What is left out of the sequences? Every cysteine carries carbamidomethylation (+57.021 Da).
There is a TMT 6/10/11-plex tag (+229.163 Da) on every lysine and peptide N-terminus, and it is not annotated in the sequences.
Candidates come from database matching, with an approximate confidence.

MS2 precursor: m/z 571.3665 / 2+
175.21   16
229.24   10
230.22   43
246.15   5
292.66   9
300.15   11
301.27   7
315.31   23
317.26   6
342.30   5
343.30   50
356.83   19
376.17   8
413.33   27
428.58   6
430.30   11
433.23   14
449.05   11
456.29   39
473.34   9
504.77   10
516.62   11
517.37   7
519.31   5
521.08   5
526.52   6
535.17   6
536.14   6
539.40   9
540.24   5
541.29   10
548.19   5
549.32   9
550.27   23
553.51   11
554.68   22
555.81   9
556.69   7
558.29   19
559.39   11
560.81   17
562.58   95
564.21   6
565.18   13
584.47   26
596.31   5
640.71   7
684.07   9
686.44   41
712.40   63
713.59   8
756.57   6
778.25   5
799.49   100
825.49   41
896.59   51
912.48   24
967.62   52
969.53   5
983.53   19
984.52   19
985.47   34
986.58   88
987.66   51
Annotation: 175.21 (y1), 229.24 (y2-NH3), 246.15 (y2), 300.15 (y3-NH3), 315.31 (a1), 317.26 (y3), 343.30 (b1), 413.33 (y4-NH3), 430.30 (y4), 456.29 (b2), 541.29 (y5-NH3), 558.29 (y5), 562.58 (prec-H2O 2+), 584.47 (b3), 686.44 (y6), 712.40 (b4), 713.59 (b4 isotope), 799.49 (y7), 825.49 (b5), 896.59 (b6), 967.62 (b7)
Hits:
- LLQQLAAR (very high, 99%)
Modified residues: only the fixed ones | Calculated mass: 1140.7182 Da | Explained intensity: 54% | Bond coverage: 7 of 7 | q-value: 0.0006 | Protein: Transcriptional repressor protein-related (PAPYR_7860, A0ABQ8UC19) | Species: Paratrimastix pyriformis | Neutral mass: 1140.718 Da

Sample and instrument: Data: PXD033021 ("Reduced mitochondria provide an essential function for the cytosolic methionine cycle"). The sample was obtained from Paratrimastix pyriformis. Recorded for this sample: material: cells; tmt channels: differential centrifugation subcellular fractions (LOPIT). Proteins were subjected to digestion with trypsin. Acquired on Orbitrap Fusion with CID. Low-resolution MS/MS; allow 0.5 m/z on fragment masses.